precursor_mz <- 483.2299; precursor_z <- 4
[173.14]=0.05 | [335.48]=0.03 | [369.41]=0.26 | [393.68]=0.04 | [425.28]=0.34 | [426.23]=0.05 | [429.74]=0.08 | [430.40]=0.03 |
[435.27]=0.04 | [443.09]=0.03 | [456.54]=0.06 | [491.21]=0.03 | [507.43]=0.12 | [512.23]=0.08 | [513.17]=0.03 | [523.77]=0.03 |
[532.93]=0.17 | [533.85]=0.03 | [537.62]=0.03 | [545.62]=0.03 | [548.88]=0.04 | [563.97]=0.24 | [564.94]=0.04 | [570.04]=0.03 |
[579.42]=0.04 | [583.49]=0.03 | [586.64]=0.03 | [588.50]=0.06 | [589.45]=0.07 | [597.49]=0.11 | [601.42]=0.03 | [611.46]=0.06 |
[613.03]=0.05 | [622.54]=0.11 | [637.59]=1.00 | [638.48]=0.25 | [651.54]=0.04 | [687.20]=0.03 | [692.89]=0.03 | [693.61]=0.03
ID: GRKESEFDDEPKFMSK
Assignment confidence: 0.90
Alternatives: none in contention
Mods: none
Elemental formula: C83H128N22O29S
Calculated monoisotopic mass: 1928.8938 Da
Matched intensity: 47%
Protein match: Thyroid hormone receptor-associated protein 3 (THRAP3, Q9Y2W1)
Organism: Homo sapiens
Residues whose order the peaks leave open: G1-E6, P11-K12, F13-K16
Marked peaks:
- 637.59: b11-NH3^2
- 369.41: y6^2
- 532.93: b9^2
- 597.49: b10^2
- 622.54: y10^2
- 512.23: y4
- 548.88: y9^2
- 513.17: y4 13C
- 491.21: y8^2

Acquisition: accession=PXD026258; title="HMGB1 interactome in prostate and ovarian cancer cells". In terms of species, the sample is from Homo sapiens. enzyme=trypsin. Acquisition: CID on LTQ Orbitrap Velos. Fragment tolerance: 0.5 m/z.